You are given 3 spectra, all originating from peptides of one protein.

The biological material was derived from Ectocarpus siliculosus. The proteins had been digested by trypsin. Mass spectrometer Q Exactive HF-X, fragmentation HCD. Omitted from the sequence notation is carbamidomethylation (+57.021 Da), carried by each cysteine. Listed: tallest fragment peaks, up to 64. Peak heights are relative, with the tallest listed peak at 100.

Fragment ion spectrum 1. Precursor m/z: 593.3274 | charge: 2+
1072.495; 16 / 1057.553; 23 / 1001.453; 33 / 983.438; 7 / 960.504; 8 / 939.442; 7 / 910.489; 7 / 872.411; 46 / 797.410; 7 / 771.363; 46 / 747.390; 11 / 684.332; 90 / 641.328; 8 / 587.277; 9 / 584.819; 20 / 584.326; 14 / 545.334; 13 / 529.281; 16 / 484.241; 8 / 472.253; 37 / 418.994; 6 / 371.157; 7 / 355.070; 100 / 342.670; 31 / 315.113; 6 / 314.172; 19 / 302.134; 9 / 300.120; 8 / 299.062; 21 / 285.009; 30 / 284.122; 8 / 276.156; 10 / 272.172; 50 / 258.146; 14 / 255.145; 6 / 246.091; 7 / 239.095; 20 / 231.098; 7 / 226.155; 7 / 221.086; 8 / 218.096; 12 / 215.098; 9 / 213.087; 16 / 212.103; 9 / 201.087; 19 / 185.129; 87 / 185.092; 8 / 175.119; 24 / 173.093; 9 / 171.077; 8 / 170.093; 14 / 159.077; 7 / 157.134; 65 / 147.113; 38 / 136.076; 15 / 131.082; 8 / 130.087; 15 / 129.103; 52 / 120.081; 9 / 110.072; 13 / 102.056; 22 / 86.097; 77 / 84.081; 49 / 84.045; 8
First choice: KPNVSN(deam)VGLEK
ID confidence: 95%
Assigned peaks: 84.045: immonium E-H2O, 84.081: immonium K-NH3, 86.097: immonium L/I, 102.056: immonium E, 129.103: y1-H2O, 130.087: y1-NH3, 147.113: y1, 226.155: b2, 258.146: y2-H2O, 276.156: y2, 284.122: VSN(deam)-H2O internal, 302.134: VSN(deam) internal, 529.281: y10^2+, 545.334: y5, 584.326: precursor-H2O^2+, 584.819: precursor-NH3^2+, 641.328: b6, 747.390: y7, 797.410: b8, 960.504: y9, 1057.553: y10

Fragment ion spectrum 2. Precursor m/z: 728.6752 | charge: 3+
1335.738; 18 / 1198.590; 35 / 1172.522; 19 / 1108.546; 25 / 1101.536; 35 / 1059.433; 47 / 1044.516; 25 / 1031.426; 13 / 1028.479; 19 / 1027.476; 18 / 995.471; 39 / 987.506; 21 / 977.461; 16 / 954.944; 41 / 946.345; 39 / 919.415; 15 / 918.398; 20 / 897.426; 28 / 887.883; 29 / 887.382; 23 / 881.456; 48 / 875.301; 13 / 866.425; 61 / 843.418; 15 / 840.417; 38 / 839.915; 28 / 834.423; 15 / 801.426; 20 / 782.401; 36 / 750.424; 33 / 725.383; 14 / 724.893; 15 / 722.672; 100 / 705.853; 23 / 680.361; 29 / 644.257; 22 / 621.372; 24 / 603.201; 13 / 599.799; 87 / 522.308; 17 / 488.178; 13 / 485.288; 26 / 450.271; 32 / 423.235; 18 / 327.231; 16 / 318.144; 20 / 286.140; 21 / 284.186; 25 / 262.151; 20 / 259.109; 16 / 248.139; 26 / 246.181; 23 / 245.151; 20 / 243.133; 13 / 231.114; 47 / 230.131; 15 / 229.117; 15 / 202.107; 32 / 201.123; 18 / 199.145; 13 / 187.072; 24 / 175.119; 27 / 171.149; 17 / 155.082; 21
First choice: QFDDN(deam)DRAILEGETEGFVK
ID confidence: 99%
Assigned peaks: 187.072: EG internal, 243.133: LE internal, 246.181: y2, 248.139: a2, 259.109: b2-NH3, 450.271: y4, 488.178: b4-H2O, 603.201: b5-H2O, 680.361: y6, 722.672: precursor-H2O^3+, 724.893: y13^2+, 782.401: y14^2+, 839.915: y15^2+, 840.417: y15^2+ M+1, 866.425: y8, 887.382: b16-H2O^2+, 887.883: b16-NH3^2+, 897.426: y16^2+, 946.345: b8-NH3, 954.944: y17^2+, 977.461: y9-H2O, 995.471: y9, 1028.479: y18^2+, 1059.433: b9-NH3, 1108.546: y10, 1172.522: b10-NH3

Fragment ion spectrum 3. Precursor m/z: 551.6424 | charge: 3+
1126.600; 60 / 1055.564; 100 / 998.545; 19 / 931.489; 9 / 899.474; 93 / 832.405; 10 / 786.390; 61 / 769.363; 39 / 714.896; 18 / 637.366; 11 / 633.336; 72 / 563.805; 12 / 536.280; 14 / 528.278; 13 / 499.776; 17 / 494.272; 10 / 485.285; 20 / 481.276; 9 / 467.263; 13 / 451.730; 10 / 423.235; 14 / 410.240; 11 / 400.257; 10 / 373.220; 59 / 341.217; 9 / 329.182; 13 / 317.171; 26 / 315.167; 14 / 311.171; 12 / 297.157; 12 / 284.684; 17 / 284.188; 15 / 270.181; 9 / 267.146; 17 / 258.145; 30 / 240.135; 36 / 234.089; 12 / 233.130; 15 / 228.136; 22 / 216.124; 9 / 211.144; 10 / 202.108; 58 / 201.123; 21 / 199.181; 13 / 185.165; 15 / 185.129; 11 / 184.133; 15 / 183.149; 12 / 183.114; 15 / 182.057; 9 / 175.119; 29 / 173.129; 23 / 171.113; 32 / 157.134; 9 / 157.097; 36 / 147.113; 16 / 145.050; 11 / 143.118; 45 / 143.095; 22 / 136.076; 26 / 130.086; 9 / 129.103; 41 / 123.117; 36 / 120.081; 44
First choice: VGLGSLAGVIH(ox)PYPTR
ID confidence: 90%
Assigned peaks: 129.103: a2, 136.076: immonium Y, 143.118: GL-CO internal, 157.097: b2, 157.134: LA-CO internal, 171.113: GL internal, 173.129: SL-CO internal, 175.119: y1, 183.114: SL-H2O internal, 185.129: LA internal, 201.123: SL internal, 228.136: GLG internal, 240.135: LGS-H2O internal, 258.145: LGS internal, 267.146: IH(ox) internal, 270.181: b3, 315.167: GLGS internal, 317.171: y5^2+, 329.182: GSLA internal, 341.217: LAGV internal, 373.220: y3, 423.235: GVIH(ox) internal, 499.776: y8^2+, 536.280: y4, 563.805: y10^2+, 633.336: y5, 637.366: b8-H2O, 769.363: y6-NH3, 786.390: y6, 899.474: y7, 998.545: y8, 1055.564: y9, 1126.600: y10

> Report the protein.
Mercuric reductase A (Esi_0098_0083, D7G9I3).

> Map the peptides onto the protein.
KPNVSNVGLEK (192-202), QFDDNDRAILEGETEGFVK (299-317), VGLGSLAGVIHPYPTR (352-367).

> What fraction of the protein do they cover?
They account for 46 of the protein's 399 residues (12%).